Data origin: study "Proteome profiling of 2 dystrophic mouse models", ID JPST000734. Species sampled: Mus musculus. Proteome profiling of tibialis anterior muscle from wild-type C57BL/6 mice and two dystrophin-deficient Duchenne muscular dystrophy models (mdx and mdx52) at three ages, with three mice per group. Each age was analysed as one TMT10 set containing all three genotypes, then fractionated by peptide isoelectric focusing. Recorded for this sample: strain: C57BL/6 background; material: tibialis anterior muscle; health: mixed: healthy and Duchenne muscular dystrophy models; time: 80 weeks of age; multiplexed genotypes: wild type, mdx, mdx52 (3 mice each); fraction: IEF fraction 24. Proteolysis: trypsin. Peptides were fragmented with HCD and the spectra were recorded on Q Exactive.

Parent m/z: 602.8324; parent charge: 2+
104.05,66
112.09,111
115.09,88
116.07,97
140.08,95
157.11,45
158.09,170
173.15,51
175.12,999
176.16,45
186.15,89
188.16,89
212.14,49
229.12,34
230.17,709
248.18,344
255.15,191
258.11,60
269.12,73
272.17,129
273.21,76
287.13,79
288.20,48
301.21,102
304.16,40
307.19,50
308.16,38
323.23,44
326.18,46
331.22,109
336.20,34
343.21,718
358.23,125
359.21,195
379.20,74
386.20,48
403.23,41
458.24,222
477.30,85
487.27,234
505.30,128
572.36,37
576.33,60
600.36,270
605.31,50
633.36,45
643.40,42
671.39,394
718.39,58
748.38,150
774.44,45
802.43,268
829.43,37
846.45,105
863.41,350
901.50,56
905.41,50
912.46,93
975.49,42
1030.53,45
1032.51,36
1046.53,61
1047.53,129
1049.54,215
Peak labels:
- 104.05: immonium M
- 112.09: immonium R-NH3
- 157.11: y1-H2O
- 158.09: y1-NH3
- 175.12: y1
- 230.17: intact tag
- 287.13: y2-NH3
- 304.16: y2
- 331.22: a1
- 359.21: b1
- 386.20: y3-NH3
- 403.23: y3
- 487.27: b2
- 572.36: a3
- 600.36: b3
- 605.31: y5
- 643.40: a4
- 671.39: b4
- 718.39: y6
- 774.44: a5
- 802.43: b5
- 829.43: y7-NH3
- 846.45: y7
- 901.50: b6
Interpretation: [TMT6plex]-EQLAMVER
Confidence: high, 99%
Other contenders: none
Mods: a TMT 6/10/11-plex tag on the N-terminus
Molecular formula: C48[13C]4H90N13[15N]O16S
Mass error: +1.5 ppm
Intensity explained: 48%
Cleavages seen: 7 of 7
Precursor neutral mass: 1203.650 Da
Residues the ladder does not order: none